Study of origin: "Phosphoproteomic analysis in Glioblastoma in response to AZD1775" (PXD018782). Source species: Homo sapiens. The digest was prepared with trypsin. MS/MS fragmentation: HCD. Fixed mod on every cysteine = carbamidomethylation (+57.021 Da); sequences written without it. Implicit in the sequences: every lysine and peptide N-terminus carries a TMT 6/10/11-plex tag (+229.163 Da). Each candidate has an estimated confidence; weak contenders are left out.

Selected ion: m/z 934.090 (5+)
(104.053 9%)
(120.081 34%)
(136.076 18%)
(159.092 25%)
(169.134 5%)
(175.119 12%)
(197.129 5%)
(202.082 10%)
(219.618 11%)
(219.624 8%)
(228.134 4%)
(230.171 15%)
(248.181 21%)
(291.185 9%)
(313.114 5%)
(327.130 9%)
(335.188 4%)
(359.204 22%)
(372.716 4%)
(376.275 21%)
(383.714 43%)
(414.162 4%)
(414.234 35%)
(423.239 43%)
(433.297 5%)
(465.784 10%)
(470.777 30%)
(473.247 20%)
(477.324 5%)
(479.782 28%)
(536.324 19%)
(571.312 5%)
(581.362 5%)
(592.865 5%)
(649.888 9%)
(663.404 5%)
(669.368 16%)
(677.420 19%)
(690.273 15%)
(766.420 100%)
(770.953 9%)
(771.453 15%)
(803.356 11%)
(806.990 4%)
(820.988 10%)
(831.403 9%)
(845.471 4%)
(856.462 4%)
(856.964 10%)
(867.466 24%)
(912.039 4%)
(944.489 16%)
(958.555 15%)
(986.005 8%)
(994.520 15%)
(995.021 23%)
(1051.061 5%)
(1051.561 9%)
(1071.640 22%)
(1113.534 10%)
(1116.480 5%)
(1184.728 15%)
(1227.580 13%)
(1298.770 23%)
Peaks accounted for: 175.12 = y1 +R, 359.20 = y3 +PS, 473.25 = y4 +N, 669.37 = y6 +PV, 335.19 = y6^2, 766.42 = y7 +P, 383.71 = y7^2, 867.47 = y8 +T, 1113.53 = y10 +DM, 1227.58 = y11 +N, 581.36 = b3 +THL, 291.19 = b3^2, 372.72 = b4^2 +Y, 845.47 = b5 +T, 423.24 = b5^2, 958.56 = b6 +L, 479.78 = b6^2, 1071.64 = b7 +I, 536.32 = b7^2, 1184.73 = b8 +L, 592.87 = b8^2, 1298.77 = b9 +N, 649.89 = b9^2, 856.46 = b13^2, 994.52 = b15^2 +FE, 1051.06 = b16^2 +I, 414.23 = b5-H2O^2, 470.78 = b6-H2O^2, 986.01 = b15-NH3^2, 169.13 = int(PV-CO), 197.13 = int(PV), 202.08 = int(NS), 228.13 = int(LN), 327.13 = int(NPD), 414.16 = int(PDNS), 690.27 = int(PDNSFE), 104.05 = imm(M), 120.08 = imm(F), 136.08 = imm(Y), 230.17 = tag ion, 995.02 = b15^2 M+1, 1051.56 = b16^2 M+1
Putative IDs:
- THLYTLILNPDNSFEILVDQSVVNSGNLLNDMTPPVNPSR, fairly confident
Calculated mass: 4665.3951 Da
Bond coverage: 18 of 39
Precursor neutral mass: 4665.414 Da